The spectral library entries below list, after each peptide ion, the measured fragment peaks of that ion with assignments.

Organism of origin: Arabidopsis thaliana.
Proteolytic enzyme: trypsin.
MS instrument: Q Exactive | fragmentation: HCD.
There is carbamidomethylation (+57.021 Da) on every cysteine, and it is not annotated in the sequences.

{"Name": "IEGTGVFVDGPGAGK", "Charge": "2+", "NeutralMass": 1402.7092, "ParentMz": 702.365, "MZ": [486.269, 215.139, 847.433, 601.295, 243.134, 385.208, 403.219, 429.246, 700.364, 1010.452, 225.099, 300.156, 187.108, 1161.590, 1003.521, 400.203, 272.124, 416.221, 399.199, 183.149, 516.308, 204.135, 505.729, 120.081, 544.299, 426.199, 790.372, 338.183, 498.299, 327.131, 286.114, 789.375, 129.102, 946.498, 173.439, 398.211, 173.420, 454.251, 375.223, 482.249, 468.258, 960.482, 437.226, 444.213, 1180.561, 287.172, 198.088, 171.113, 499.265, 290.135, 136.076, 227.103, 309.119, 383.177, 199.108, 270.108, 315.166, 282.182, 254.114, 472.284, 172.071, 815.431, 197.103, 102.055], "y": [100, 82, 76, 63, 55, 48, 43, 40, 40, 35, 27, 25, 24, 23, 23, 23, 23, 21, 21, 20, 19, 18, 17, 17, 16, 16, 15, 15, 15, 14, 13, 13, 13, 12, 12, 11, 11, 10, 10, 10, 10, 9, 9, 9, 9, 9, 9, 9, 9, 8, 8, 8, 8, 8, 8, 8, 7, 7, 7, 7, 7, 7, 7, 7], "annotation": ["y(6)+", "a(2)+", "y(9)+", "y(7)+", "b(2)+", "", "", "y(5)+", "y(8)+", "", "", "b(3)+", "y(2)-NH3+", "y(13)+", "y(11)+", "", "int(VDG)", "", "", "", "", "y(2)+", "", "imm(F)", "", "", "", "", "", "int(DGPG)", "", "", "y(1)-H2O+", "y(10)+", "", "", "", "", "", "", "", "", "", "", "", "", "", "", "", "", "", "", "", "", "", "int(DGP)", "y(4)-NH3+", "", "", "", "", "", "", "imm(E)"]}
Conf.: 99%